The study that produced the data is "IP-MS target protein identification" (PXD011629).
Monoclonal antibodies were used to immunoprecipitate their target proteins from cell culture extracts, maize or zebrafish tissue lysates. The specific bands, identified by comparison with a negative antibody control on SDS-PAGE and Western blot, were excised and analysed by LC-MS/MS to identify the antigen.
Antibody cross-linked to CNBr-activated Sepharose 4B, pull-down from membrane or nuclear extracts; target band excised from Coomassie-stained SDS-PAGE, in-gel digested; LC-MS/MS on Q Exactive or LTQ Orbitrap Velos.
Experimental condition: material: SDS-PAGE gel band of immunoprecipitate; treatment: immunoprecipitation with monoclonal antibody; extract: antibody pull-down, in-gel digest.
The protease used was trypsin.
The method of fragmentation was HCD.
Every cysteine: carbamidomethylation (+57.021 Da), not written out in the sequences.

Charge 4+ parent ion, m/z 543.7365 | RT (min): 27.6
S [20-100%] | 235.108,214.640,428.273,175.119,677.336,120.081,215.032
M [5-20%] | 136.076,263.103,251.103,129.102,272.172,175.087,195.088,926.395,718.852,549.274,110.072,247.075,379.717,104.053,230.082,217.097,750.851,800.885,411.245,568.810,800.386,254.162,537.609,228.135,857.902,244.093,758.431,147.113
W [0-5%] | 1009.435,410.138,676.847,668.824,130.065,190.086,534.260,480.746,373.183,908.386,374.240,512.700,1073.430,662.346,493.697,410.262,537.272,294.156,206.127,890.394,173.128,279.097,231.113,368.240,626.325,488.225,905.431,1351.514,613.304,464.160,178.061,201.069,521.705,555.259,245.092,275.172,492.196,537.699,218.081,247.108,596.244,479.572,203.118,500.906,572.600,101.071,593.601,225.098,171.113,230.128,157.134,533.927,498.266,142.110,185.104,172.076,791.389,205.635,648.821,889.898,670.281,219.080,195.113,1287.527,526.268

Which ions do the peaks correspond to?
Imm-Q 101.07, Imm-M 104.05, Imm-H 110.07, Imm-F 120.08, Imm-Y 136.08, y1 175.12, y3-NH3++ 206.13, y3++ 214.64, internal MD-CO 219.08, internal HS 225.10, a2 235.11, b2-H2O 245.09, internal MD 247.08, internal DY-CO 251.10, internal PR 254.16, b2 263.10, internal DY 279.10, y6++ 379.72, internal MDY 410.14, y3-H2O 410.26, y3-NH3 411.25, y3 428.27, y8++ 480.75, y13+++ 500.91, y9++ 549.27, y14+++ 555.26, y15+++ 593.60, y10++ 613.30, y11++ 648.82, y12-NH3++ 668.82, y12++ 677.34, y13-CH4SO++ 718.85, y13++ 750.85, y6 758.43, y15-CH4SO++ 857.90, y15++ 889.90

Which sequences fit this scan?
DFMDYM(ox)GAQHSDSKDPRR
Confidence in the match: 0.98
Close rivals: none found

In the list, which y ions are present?
y1, y3, y6, y8, y9, y10, y11, y12, y13, y14 and y15.

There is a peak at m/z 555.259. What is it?
m/z 555.259 = y14+++; the last 14 residues (YMGAQHSDSKDPRR), charge 3+.

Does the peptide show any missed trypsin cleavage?
2 in total, after K14 and R17.

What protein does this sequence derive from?
Ribosomal oxygenase 1 (RIOX1, Q9H6W3, Homo sapiens), residues 457 to 474.